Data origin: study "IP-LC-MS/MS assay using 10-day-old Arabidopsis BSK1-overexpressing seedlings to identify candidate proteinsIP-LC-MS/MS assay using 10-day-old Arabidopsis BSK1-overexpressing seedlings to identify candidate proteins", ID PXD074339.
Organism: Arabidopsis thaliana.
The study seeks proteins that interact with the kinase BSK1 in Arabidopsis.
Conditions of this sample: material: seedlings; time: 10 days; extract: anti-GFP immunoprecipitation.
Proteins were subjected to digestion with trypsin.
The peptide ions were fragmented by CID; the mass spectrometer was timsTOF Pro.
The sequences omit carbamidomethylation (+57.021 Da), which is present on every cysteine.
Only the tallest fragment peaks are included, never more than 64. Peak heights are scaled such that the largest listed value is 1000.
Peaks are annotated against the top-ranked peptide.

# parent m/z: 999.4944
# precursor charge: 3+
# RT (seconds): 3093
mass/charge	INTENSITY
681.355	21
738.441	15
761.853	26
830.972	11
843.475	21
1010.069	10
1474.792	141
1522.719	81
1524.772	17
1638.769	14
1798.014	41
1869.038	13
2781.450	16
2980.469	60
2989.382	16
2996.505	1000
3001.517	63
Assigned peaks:
ion	m/z
y13	1522.72
y13++	761.85
b13++	681.36
b14 +I	1474.79
b17 +PII	1798.01
b18 +A	1869.04
precursor	2996.51
Proposed sequence: TDHQPIKEGALGNIPIIAFCDTDSPMR [0.60]; anything else [0.40]
Neutral mass: 2995.461 Da